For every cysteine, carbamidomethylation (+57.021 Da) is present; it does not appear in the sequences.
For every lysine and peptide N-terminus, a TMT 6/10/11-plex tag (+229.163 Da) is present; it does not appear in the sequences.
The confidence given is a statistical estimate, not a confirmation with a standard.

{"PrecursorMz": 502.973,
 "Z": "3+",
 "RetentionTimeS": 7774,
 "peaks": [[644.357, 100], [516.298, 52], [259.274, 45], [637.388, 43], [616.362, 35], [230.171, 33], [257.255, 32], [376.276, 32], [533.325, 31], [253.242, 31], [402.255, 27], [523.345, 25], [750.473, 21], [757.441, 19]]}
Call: ATNQLLNFK
Reliability: high, 99%
PTMs: only the fixed ones
Chemical formula: C63[13C]8H117N15[15N]2O18
Monoisotopic mass: 1505.8972 Da
Intensity explained: 73%
Bonds covered: 7 of 8
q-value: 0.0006
Organism: Mytilus galloprovincialis
Order not shown by the fragments: A1-T2
Annotated peaks:
- 376.28: y1
- 523.35: y2
- 637.39: y3
- 750.47: y4
- 402.26: b2
- 516.30: b3
- 644.36: b4
- 757.44: b5
- 616.36: a4
- 230.17: tag ion

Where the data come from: Species of origin: Mytilus galloprovincialis. enzyme=trypsin. Note that the instrument was LTQ Orbitrap Elite.